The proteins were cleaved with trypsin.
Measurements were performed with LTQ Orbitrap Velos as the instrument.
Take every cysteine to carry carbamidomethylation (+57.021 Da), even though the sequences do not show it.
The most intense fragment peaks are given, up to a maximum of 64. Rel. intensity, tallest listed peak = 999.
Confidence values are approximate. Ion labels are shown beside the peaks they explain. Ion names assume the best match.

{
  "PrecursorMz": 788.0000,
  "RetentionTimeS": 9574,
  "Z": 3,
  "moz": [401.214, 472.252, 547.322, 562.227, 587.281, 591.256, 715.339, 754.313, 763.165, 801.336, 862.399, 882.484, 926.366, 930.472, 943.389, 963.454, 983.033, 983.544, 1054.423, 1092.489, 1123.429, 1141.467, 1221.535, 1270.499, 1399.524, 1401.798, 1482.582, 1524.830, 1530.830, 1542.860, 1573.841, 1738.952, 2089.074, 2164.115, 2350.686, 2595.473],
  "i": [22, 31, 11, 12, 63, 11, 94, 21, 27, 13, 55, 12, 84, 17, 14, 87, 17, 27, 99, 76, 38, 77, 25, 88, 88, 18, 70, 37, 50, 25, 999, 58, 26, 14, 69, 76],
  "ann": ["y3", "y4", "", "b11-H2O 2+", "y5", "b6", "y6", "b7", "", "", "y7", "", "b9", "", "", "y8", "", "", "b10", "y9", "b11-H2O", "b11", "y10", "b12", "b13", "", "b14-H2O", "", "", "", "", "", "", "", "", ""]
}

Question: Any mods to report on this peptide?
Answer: Yes, specifically cyclisation to pyroglutamate on the N-terminus.

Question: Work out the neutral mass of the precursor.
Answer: The calculation (m/z − 1.00728) × 3 returns 2360.978 Da.

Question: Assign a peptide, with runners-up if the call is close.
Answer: [-17.0265]-QGVEHGYGDQSEETFQDAPER, probability 0.99

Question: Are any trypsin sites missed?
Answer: The peptide contains none.

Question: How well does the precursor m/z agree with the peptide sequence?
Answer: Error 0.0 ppm vs. calculated m/z 788.0000.

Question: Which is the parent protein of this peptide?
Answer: Dehydrin (LOC112290854, A9U1L3), residues 59 to 79.